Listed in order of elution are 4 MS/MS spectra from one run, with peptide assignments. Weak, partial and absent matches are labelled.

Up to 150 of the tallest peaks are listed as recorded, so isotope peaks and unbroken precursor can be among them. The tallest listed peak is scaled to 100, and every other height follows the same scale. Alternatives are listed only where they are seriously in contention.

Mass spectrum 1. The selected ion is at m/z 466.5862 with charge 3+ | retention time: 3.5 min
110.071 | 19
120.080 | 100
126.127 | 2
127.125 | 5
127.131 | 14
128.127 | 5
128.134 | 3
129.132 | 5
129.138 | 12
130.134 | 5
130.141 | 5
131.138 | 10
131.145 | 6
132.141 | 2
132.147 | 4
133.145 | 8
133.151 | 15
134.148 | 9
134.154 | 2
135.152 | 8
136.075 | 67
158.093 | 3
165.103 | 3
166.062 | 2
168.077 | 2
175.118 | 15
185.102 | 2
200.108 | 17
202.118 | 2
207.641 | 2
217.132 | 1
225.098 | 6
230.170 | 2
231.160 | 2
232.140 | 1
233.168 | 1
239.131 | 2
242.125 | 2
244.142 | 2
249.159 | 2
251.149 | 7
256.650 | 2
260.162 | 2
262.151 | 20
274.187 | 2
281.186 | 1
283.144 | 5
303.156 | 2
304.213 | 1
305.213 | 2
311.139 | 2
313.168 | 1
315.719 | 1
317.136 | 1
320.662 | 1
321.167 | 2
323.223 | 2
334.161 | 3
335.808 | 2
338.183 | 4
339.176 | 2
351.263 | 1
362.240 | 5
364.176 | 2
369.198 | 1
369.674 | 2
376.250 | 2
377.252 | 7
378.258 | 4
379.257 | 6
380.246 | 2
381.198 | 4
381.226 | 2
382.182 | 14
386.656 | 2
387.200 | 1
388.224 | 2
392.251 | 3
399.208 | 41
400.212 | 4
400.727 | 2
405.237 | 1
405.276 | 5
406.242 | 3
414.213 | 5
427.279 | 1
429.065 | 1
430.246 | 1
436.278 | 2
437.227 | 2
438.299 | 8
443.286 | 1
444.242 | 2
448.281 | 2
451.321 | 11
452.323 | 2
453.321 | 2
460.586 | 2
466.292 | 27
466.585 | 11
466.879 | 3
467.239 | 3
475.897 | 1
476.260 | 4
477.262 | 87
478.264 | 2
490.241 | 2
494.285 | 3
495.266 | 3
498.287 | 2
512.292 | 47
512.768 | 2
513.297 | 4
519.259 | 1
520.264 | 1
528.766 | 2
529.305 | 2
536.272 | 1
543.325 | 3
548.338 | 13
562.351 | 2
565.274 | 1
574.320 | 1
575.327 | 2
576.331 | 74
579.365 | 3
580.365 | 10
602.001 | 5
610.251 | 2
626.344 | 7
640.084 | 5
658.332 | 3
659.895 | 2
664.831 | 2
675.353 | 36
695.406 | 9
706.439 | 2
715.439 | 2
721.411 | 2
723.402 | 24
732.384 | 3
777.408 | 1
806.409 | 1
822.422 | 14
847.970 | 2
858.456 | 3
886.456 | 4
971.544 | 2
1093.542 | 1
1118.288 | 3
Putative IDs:
#1 (tmtpro)-GDVFYLHSR (99%)
Calculated mass: 1396.7424 Da
Taxon: Homo sapiens
Labelled peaks: {"110.071": "immonium H", "120.080": "immonium F", "126.127": "reporter ion", "127.125": "reporter ion", "127.131": "reporter ion", "128.127": "reporter ion", "128.134": "reporter ion", "129.132": "reporter ion", "129.138": "reporter ion", "130.134": "reporter ion", "130.141": "reporter ion", "131.138": "reporter ion", "131.145": "reporter ion", "132.141": "reporter ion", "132.147": "reporter ion", "133.145": "reporter ion", "133.151": "reporter ion", "134.148": "reporter ion", "134.154": "reporter ion", "135.152": "reporter ion", "136.075": "immonium Y", "158.093": "y1-NH3", "175.118": "y1", "200.108": "y3++", "225.098": "internal-HS", "244.142": "y2-H2O", "251.149": "internal-LH", "256.650": "y4++", "262.151": "y2", "283.144": "internal-FY-CO", "305.213": "cleaved tag", "311.139": "internal-FY", "338.183": "y5++", "362.240": "b1", "381.198": "y3-H2O", "382.182": "y3-NH3", "399.208": "y3", "400.212": "y3 iso1", "414.213": "internal-YLH", "460.586": "precursor-H2O+++", "466.585": "precursor+++", "477.262": "b2", "478.264": "b2 iso1", "494.285": "y4-H2O", "495.266": "y4-NH3", "512.292": "y4", "513.297": "y4 iso1", "548.338": "a3", "576.331": "b3", "658.332": "y5-NH3", "675.353": "y5", "695.406": "a4", "723.402": "b4", "822.422": "y6", "886.456": "b5"}

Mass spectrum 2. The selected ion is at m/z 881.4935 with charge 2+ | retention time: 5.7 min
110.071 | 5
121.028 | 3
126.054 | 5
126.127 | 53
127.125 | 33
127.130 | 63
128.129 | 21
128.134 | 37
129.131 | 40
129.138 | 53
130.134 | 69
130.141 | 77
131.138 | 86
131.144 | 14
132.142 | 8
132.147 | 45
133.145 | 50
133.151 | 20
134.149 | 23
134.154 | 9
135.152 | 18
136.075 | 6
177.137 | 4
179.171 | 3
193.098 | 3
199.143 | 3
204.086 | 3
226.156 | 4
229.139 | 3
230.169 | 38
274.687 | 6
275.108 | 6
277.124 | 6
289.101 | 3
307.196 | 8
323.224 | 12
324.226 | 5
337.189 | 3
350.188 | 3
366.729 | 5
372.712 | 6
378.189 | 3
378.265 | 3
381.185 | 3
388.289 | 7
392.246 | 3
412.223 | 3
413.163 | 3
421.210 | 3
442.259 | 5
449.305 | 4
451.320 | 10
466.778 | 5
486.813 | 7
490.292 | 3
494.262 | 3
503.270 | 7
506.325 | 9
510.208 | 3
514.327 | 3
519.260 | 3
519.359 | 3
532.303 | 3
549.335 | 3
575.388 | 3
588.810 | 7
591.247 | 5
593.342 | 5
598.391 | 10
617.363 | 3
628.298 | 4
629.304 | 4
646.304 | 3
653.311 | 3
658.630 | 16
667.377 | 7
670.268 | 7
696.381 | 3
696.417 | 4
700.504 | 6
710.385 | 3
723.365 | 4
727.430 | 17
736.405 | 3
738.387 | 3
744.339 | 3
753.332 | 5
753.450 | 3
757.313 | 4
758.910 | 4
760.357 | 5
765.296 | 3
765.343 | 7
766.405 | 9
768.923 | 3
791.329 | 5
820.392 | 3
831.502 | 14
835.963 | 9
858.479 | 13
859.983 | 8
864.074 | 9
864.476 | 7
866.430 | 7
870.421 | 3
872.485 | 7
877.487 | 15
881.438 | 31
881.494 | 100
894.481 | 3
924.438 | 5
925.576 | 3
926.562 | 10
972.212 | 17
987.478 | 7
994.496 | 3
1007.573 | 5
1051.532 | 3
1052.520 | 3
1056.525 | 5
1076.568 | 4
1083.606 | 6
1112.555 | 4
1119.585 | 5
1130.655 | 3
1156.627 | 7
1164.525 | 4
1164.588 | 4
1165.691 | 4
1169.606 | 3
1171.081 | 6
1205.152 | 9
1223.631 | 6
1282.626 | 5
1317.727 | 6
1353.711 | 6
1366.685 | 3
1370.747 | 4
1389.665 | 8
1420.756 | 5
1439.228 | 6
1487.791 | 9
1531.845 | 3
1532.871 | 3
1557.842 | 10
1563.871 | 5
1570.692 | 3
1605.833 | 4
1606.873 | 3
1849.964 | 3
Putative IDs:
#1 (tmtpro)-SR(cit)GC(cam)AVVEFK(tmtpro) (35%)
Labelled peaks: {"126.127": "reporter ion", "127.125": "reporter ion", "127.130": "reporter ion", "128.129": "reporter ion", "128.134": "reporter ion", "129.131": "reporter ion", "129.138": "reporter ion", "130.134": "reporter ion", "130.141": "reporter ion", "131.138": "reporter ion", "131.144": "reporter ion", "132.142": "reporter ion", "132.147": "reporter ion", "133.145": "reporter ion", "133.151": "reporter ion", "134.149": "reporter ion", "134.154": "reporter ion", "135.152": "reporter ion", "392.246": "b1", "451.320": "y1", "490.292": "y6-NH3++", "532.303": "b2-NH3", "549.335": "b2", "598.391": "y2", "727.430": "y3", "820.392": "b5-NH3", "872.485": "precursor-H2O++", "881.494": "precursor++", "925.576": "y5", "1156.627": "y7", "1164.588": "b8", "1353.711": "y9-NH3", "1370.747": "y9"}

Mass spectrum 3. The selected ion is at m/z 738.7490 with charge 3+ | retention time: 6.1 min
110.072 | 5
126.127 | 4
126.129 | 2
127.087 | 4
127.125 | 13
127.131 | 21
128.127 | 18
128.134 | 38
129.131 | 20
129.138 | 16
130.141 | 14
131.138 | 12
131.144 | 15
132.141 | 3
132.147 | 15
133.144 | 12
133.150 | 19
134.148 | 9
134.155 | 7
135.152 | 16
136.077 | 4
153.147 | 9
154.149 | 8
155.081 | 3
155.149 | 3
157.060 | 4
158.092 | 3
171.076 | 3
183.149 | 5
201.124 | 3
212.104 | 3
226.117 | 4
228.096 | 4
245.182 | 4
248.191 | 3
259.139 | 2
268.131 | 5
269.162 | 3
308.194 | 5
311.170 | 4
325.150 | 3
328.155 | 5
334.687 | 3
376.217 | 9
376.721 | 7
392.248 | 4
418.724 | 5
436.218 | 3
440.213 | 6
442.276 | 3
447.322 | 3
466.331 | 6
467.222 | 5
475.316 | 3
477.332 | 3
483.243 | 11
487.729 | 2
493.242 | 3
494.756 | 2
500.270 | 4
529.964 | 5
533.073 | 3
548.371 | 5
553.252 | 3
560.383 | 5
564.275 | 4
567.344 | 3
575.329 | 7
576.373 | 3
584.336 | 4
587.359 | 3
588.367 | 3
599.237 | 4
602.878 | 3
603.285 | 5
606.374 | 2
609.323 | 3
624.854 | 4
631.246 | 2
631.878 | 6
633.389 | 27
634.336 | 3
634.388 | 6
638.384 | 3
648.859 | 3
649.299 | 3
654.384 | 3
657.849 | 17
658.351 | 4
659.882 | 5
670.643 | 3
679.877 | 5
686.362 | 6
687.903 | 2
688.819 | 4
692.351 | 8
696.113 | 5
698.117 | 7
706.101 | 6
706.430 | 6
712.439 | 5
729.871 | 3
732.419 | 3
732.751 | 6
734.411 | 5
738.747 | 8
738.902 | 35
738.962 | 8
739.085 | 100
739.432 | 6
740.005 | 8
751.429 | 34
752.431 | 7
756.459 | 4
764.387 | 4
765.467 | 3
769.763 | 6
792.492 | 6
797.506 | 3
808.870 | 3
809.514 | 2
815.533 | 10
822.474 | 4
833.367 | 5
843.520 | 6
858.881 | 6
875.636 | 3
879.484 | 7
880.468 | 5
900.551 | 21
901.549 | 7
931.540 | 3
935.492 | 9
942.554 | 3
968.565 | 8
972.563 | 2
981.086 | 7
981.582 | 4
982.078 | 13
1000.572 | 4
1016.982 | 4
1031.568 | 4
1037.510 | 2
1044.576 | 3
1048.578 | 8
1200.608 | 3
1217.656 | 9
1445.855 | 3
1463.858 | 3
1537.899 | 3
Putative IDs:
#1 (tmtpro)-GLTGPIGPP(ox)GPAGANGEK(tmtpro) (70%)
Labelled peaks: {"126.127": "reporter ion", "126.129": "reporter ion", "127.125": "reporter ion", "127.131": "reporter ion", "128.127": "reporter ion", "128.134": "reporter ion", "129.131": "reporter ion", "129.138": "reporter ion", "130.141": "reporter ion", "131.138": "reporter ion", "131.144": "reporter ion", "132.141": "reporter ion", "132.147": "reporter ion", "133.144": "reporter ion", "133.150": "reporter ion", "134.148": "reporter ion", "134.155": "reporter ion", "135.152": "reporter ion", "226.117": "internal-GPA", "268.131": "internal-GPP(ox)", "325.150": "internal-GPP(ox)G", "376.217": "y4++", "376.721": "y4++ iso1", "436.218": "internal-PP(ox)GPA", "447.322": "a2", "467.222": "internal-P(ox)GPAGA", "475.316": "b2", "493.242": "internal-PP(ox)GPAG", "548.371": "a3", "576.373": "b3", "609.323": "y10++", "633.389": "b4", "634.388": "b4 iso1", "648.859": "y11-H2O++", "657.849": "y11++", "658.351": "y11++ iso1", "686.362": "y12++", "712.439": "b5-H2O", "732.751": "precursor-H2O+++", "734.411": "y4-NH3", "738.747": "precursor+++", "751.429": "y4", "752.431": "y4 iso1", "815.533": "a6", "822.474": "y5", "843.520": "b6", "879.484": "y6", "900.551": "b7", "901.549": "b7 iso1", "1200.608": "y10-NH3", "1217.656": "y10"}

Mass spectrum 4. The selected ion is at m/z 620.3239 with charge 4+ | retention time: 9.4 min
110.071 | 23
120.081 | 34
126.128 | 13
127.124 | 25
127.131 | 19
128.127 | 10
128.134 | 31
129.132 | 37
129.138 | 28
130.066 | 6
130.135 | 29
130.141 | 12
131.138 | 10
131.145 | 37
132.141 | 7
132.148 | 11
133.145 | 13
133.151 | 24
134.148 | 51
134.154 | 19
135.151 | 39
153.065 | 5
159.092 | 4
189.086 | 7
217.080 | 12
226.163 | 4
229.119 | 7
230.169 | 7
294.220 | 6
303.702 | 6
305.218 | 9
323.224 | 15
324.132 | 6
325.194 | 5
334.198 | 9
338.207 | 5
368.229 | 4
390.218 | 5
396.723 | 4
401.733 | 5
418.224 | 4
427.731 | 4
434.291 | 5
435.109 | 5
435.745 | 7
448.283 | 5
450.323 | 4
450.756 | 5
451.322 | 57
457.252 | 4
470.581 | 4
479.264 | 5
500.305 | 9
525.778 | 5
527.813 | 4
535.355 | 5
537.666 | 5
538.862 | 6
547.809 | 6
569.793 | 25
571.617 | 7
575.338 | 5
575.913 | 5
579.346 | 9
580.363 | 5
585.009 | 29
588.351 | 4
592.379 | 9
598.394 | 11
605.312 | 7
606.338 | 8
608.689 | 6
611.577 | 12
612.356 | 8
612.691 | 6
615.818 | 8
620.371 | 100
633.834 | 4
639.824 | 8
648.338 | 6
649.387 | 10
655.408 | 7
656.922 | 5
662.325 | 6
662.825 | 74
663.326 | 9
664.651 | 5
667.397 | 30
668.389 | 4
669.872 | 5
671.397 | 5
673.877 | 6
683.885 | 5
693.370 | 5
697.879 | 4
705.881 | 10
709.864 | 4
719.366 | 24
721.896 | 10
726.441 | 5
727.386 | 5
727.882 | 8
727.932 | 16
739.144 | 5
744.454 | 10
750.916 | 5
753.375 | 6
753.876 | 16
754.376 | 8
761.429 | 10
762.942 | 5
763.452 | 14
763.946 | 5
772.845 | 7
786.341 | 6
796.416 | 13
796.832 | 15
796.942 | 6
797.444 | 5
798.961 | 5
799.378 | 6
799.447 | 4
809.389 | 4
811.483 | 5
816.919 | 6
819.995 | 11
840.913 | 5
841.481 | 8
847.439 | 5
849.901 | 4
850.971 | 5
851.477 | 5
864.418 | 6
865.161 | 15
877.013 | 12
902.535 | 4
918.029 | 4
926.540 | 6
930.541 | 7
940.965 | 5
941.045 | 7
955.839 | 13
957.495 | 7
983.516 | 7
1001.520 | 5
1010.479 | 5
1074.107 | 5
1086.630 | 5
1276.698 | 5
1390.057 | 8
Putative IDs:
#1 (tmtpro)-AETFTFHADIC(cam)TLSEK(tmtpro) (99%)
Calculated mass: 2477.2758 Da
Taxon: Homo sapiens
Labelled peaks: {"110.071": "immonium H", "120.081": "immonium F", "126.128": "reporter ion", "127.124": "reporter ion", "127.131": "reporter ion", "128.127": "reporter ion", "128.134": "reporter ion", "129.132": "reporter ion", "129.138": "reporter ion", "130.135": "reporter ion", "130.141": "reporter ion", "131.138": "reporter ion", "131.145": "reporter ion", "132.141": "reporter ion", "132.148": "reporter ion", "133.145": "reporter ion", "133.151": "reporter ion", "134.148": "reporter ion", "134.154": "reporter ion", "135.151": "reporter ion", "226.163": "y1++", "325.194": "y3-H2O++", "334.198": "y3++", "434.291": "y1-NH3", "451.322": "y1", "569.793": "b7++", "580.363": "y2", "605.312": "b8++", "606.338": "b3", "615.818": "precursor-H2O++++", "649.387": "y3-H2O", "662.825": "b9++", "663.326": "b9++ iso1", "667.397": "y3", "719.366": "b10++", "763.452": "y4-NH3", "799.378": "b11++", "849.901": "b12++", "940.965": "b14-H2O++", "983.516": "b6-H2O", "1001.520": "b6"}

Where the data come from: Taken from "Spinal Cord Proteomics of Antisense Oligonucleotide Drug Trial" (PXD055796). Taxon: Homo sapiens. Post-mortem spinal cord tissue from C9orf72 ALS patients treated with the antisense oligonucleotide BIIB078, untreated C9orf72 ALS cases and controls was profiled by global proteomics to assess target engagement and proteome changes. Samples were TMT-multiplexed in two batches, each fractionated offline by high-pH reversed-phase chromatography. Recorded for this sample: run type: fraction series; material: spinal cord tissue; extract: high-pH reversed-phase peptide fraction; fraction: 86. Cleaved with trypsin. Mass spectrometer Orbitrap Astral, fragmentation HCD.